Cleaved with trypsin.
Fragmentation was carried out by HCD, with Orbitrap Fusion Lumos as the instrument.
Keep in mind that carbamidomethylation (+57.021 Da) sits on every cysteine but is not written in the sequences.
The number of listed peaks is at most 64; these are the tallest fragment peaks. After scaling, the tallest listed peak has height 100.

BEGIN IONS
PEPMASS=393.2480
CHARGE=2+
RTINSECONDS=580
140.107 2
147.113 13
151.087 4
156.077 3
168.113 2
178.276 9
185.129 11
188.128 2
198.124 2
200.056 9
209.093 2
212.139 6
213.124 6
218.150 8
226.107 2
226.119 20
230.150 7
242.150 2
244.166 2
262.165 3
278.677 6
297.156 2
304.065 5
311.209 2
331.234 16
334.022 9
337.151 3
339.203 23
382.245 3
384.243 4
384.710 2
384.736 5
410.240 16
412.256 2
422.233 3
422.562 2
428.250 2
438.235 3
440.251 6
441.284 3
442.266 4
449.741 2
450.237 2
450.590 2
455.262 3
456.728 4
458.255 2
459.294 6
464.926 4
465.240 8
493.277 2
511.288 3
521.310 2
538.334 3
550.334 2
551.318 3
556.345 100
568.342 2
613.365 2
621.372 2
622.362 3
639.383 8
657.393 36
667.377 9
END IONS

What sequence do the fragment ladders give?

Precursor: m/z 393.2480; charge: 2+; neutral mass: 784.481 Da.

For the y series, read from the C-terminus and start from water plus a proton (19.018):
y1 147.113: +128.095 = K
y2 218.150: +71.037 = A
y3 331.234: +113.084 = L/I
y4 459.294: +128.060 = Q
y5 556.345: +97.051 = P
y6 657.393: +101.048 = T
MH+ - last y ion: 128.10 = K

Reading the b ions from the N-terminus, with a proton (1.007) as the start:
b2 230.150: +229.143 = perhaps K + T (order unknown)
b4 455.262: +225.112 = perhaps P + Q (order unknown)
b5 568.342: +113.080 = L/I
b6 639.383: +71.041 = A
Remainder from the last b ion to MH+ minus water: 128.10 = K

The peptide KTPQLAK is the match, with a theoretical mass of 784.481 Da. Caveat: nothing in these steps tells L from I.

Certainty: very high, 99%
Peak labels:
- y1+, 147.113
- int. LA, 185.129
- int. PQ-CO, 198.124
- b2-H2O+, 212.139
- b2-NH3+, 213.124
- y2+, 218.150
- int. PQ, 226.119
- b2+, 230.150
- int. QL, 242.150
- y5++, 278.677
- y3+, 331.234
- int. PQL, 339.203
- parent-H2O++, 384.243
- parent-NH3++, 384.736
- int. PQLA, 410.240
- b4-NH3+, 438.235
- int. TPQL, 440.251
- y4-H2O+, 441.284
- y4-NH3+, 442.266
- b4+, 455.262
- y4+, 459.294
- b5-H2O+, 550.334
- b5-NH3+, 551.318
- y5+, 556.345
- b5+, 568.342
- b6-H2O+, 621.372
- b6-NH3+, 622.362
- b6+, 639.383
- y6+, 657.393